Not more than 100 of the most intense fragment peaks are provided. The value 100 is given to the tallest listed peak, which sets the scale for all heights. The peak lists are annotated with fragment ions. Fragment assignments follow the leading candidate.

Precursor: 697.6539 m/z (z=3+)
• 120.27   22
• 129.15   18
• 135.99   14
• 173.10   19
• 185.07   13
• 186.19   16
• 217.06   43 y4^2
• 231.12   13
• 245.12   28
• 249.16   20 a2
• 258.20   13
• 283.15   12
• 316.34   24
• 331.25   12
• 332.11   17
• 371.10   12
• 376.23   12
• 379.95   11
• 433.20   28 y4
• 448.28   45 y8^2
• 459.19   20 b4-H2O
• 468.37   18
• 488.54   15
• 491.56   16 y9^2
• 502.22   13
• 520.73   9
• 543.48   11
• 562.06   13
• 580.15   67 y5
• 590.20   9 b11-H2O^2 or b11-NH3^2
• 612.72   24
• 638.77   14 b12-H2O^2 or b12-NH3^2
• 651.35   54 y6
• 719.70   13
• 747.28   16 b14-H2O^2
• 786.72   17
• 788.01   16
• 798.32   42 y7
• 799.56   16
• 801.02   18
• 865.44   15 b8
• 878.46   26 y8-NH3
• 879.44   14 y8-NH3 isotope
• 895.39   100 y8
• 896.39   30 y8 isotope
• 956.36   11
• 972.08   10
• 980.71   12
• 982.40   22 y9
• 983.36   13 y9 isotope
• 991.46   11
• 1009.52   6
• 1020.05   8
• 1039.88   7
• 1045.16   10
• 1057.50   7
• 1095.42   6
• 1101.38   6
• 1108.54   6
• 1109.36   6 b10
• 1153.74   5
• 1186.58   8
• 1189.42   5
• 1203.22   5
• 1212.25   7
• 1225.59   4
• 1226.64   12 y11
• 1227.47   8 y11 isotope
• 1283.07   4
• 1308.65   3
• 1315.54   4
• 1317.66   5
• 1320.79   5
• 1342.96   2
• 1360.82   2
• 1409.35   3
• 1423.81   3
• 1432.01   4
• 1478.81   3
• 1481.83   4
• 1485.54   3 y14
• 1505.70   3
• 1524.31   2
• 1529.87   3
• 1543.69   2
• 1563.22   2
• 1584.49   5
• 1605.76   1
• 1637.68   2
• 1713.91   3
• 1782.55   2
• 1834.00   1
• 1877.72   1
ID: EFSIESGDPFSPFAFSNGR
Certainty: 99%
Modifications: none
Monoisotopic mass: 2089.9381 Da
Matched intensity: 49%
Bond coverage: 8 of 18
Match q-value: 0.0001
Taxon: Xenopus laevis
Precursor neutral mass: 2089.940 Da

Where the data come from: Taxonomy: Xenopus laevis. Recorded for this sample: material: egg extract; extract: biotinylated H3.3 N-terminal tail peptide pull-down, streptavidin beads. The protein sample was treated with trypsin for digestion. These are HCD spectra acquired on Orbitrap Fusion. Fragment tolerance: 0.5 m/z.